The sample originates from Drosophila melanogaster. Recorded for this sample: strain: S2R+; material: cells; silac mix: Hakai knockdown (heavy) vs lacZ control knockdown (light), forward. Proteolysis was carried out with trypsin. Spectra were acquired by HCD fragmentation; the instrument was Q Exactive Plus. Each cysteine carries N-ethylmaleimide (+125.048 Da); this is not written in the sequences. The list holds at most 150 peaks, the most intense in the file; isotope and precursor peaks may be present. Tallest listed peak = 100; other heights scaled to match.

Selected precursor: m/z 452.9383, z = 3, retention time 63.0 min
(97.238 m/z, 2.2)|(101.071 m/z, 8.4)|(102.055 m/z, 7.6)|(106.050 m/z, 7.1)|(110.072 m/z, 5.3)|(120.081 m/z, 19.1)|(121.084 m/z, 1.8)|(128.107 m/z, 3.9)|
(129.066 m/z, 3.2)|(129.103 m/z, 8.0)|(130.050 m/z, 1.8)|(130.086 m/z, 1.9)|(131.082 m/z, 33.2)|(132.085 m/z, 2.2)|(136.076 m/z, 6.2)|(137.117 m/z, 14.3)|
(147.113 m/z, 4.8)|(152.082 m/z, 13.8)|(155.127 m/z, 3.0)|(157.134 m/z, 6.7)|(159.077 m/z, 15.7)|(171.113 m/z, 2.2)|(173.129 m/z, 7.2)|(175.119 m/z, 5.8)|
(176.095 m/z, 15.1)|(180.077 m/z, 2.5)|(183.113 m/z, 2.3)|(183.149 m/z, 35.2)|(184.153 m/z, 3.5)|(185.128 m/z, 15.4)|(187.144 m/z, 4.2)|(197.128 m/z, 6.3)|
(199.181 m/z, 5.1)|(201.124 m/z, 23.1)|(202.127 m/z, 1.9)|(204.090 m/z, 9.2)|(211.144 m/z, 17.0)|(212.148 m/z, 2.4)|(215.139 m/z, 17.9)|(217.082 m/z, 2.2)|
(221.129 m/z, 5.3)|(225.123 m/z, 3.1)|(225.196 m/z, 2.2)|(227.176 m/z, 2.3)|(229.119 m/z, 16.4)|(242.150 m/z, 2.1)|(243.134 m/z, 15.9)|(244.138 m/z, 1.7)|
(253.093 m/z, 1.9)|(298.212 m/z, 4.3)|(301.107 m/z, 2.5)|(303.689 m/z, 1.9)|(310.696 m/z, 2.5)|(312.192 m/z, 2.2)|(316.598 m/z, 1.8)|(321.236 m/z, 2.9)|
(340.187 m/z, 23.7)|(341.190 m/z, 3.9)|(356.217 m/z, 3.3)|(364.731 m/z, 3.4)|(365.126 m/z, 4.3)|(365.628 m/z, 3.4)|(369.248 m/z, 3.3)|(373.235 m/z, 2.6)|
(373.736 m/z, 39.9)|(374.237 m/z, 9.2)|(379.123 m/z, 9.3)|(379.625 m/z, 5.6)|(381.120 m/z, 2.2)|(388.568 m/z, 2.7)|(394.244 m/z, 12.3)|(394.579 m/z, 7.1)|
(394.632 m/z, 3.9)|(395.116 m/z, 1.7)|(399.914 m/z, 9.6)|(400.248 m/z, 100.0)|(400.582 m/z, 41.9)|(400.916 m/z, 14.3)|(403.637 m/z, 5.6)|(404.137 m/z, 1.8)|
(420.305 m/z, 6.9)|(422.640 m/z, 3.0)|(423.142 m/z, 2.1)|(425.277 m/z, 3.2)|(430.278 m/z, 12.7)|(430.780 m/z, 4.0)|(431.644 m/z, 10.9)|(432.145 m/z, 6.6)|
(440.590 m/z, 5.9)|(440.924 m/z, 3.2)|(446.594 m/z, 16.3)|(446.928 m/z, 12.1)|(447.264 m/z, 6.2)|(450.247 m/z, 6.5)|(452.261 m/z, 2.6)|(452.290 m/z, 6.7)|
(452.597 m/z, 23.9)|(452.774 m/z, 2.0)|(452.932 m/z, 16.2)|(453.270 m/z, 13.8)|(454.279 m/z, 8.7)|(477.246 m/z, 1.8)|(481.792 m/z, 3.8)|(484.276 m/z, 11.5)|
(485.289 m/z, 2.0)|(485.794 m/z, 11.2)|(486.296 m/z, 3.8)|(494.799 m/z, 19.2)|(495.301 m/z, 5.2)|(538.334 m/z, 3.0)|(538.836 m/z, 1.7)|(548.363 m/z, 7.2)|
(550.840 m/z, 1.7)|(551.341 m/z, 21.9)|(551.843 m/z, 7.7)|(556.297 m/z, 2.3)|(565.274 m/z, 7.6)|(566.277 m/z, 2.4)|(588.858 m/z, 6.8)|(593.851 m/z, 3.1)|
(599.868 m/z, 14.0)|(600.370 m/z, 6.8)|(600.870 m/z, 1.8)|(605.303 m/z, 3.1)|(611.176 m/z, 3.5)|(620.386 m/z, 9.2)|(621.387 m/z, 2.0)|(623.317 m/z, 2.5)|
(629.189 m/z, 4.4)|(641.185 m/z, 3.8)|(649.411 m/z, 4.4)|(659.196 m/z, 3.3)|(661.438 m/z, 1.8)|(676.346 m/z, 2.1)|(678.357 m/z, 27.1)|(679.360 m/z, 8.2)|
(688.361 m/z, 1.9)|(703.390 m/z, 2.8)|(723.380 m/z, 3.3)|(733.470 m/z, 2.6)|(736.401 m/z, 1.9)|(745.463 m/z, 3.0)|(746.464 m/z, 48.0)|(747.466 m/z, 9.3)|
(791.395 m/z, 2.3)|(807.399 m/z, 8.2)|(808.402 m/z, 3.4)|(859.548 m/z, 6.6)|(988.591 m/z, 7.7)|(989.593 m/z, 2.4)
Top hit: SAPLEIPTQVK[Label:13C(6)15N(2)]R[Label:13C(6)15N(4)] (99%)
Mods: a heavy SILAC label on K11 and a heavy SILAC label on R12
Molecular formula: C47[13C]12H103N11[15N]6O18
Monoisotopic mass: 1355.7892 Da
Precursor mass error: +2.9 ppm
Share of listed intensity explained: 44%
Backbone bonds with an ion: 10 of 11
Protein's organism: Drosophila melanogaster
Fragment matches: 185.128 [y1], 321.236 [y2], 420.305 [y3], 548.363 [y4], 649.411 [y5], 746.464 [y6], 373.736 [y6^2], 859.548 [y7], 430.278 [y7^2], 988.591 [y8], 494.799 [y8^2], 551.341 [y9^2], 599.868 [y10^2], 400.248 [y10^3], 159.077 [b2], 364.731 [y6-H2O^2], 485.794 [y8-H2O^2], 131.082 [a2], 312.192 [int IPT], 340.187 [int PLE], 356.217 [int LEI], 453.270 [int PLEI], 101.071 [immonium Q], 102.055 [immonium E], 132.085 [a2+i], 341.190 [int PLE+i], 374.237 [y6^2+i], 400.582 [y10^3+i], 400.916 [y10^3+2i], 430.780 [y7^2+i], 486.296 [y8-H2O^2+i], 495.301 [y8^2+i], 551.843 [y9^2+i], 600.370 [y10^2+i], 600.870 [y10^2+2i], 747.466 [y6+i], 989.593 [y8+i]